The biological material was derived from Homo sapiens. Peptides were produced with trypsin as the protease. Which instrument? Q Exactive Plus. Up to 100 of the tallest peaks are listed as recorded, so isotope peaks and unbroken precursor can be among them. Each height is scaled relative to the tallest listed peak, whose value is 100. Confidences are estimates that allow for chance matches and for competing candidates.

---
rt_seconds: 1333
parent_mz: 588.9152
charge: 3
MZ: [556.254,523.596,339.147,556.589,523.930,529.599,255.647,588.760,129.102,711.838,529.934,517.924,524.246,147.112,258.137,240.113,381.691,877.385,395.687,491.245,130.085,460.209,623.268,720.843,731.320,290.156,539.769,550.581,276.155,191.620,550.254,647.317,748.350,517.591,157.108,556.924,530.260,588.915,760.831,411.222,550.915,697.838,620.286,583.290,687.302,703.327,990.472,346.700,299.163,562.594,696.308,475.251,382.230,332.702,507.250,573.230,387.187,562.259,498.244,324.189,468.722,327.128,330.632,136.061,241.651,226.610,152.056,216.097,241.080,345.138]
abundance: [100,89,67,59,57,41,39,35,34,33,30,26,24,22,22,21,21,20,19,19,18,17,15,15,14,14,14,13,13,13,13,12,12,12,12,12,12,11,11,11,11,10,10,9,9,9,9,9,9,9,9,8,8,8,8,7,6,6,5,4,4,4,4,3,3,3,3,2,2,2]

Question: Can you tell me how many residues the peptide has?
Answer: 13 residues in total.

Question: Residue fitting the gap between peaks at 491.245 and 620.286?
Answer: That is a gap of 129.041, so it matches glutamate (E) (residue mass 129.043).

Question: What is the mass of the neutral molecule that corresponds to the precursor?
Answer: 1763.724 Da, where the mass equals 3 times (m/z − 1.00728).

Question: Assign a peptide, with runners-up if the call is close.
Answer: RRS(ph)QS(ph)IEQESQEK
Certainty: 99%

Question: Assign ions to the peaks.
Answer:
- y1-H2O, 129.102
- y1-NH3, 130.085
- y1, 147.112
- b2 2+, 157.108
- b3-H3PO4 2+, 191.620
- int(SQ), 216.097
- b4-H3PO4 2+, 255.647
- y2, 276.155
- int(QES-H2O), 327.128
- b5-H3PO4 2+, 339.147
- int(QES), 345.138
- b3-H3PO4, 382.230
- y3-NH3, 387.187
- b6-H3PO4 2+, 395.687
- b7-H3PO4 2+, 460.209
- y4, 491.245
- precursor-H3PO4 3+, 556.254
- precursor-H3PO4 3+ isotope, 556.589
- precursor-H3PO4 3+ 2nd isotope, 556.924
- b8 2+, 573.230
- precursor 3+, 588.915
- y5, 620.286
- b11-H3PO4 2+, 696.308
- y6-NH3, 731.320
- y6, 748.350
- b12-H3PO4 2+, 760.831
- y7, 877.385
- y8, 990.472

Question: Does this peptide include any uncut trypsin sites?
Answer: 2 missed: after R1 and R2.

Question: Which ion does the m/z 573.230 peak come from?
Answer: The ion b8 2+ gives the peak at m/z 573.230; it corresponds to the first 8 residues (RRSQSIEQ), charge 2+.

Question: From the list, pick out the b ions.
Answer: b2 and b8.

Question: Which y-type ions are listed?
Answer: y1, y2, y4, y5, y6, y7 and y8.